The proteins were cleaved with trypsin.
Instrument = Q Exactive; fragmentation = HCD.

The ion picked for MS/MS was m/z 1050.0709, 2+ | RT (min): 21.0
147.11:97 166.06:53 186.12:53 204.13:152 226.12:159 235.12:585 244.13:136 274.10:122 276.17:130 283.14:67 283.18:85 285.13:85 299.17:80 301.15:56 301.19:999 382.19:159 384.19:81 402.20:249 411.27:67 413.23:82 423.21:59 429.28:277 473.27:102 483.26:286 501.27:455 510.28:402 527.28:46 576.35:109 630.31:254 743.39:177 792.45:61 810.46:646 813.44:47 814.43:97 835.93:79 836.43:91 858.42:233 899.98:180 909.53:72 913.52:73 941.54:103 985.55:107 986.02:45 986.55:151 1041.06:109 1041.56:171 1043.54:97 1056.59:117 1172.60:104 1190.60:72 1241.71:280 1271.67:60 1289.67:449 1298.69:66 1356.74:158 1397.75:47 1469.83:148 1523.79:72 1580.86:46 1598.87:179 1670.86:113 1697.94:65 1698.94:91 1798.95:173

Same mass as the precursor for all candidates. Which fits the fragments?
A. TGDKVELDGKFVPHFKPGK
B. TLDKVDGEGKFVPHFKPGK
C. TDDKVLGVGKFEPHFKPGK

TGDKVELDGKFVPHFKPGK, listed as A.

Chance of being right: 99%
Ion assignments:
- 147.11: y1
- 186.12: y2-H2O
- 204.13: y2
- 235.12: internal PH
- 244.13: internal DK
- 274.10: b3
- 276.17: internal KF
- 283.18: y3-H2O
- 285.13: internal HF
- 301.15: internal GDK
- 301.19: y3
- 382.19: internal PHF
- 384.19: b4-H2O
- 402.20: b4
- 411.27: y4-H2O
- 413.23: internal HFK
- 429.28: y4
- 473.27: a5
- 483.26: b5-H2O
- 501.27: b5
- 510.28: internal PHFK
- 576.35: y5
- 630.31: b6
- 743.39: b7
- 810.46: y7
- 835.93: b15^2
- 836.43: b15^2+i
- 858.42: b8
- 899.98: b16^2
- 909.53: y8
- 913.52: y16^2
- 1041.06: precursor-H2O^2
- 1041.56: precursor-NH3^2
- 1043.54: b10
- 1056.59: y9
- 1172.60: b11-H2O
- 1190.60: b11
- 1241.71: y11
- 1271.67: b12-H2O
- 1289.67: b12
- 1356.74: y12
- 1469.83: y13
- 1523.79: b14
- 1580.86: y14-H2O
- 1598.87: y14
- 1670.86: b15
- 1697.94: y15
- 1698.94: y15+i
- 1798.95: b16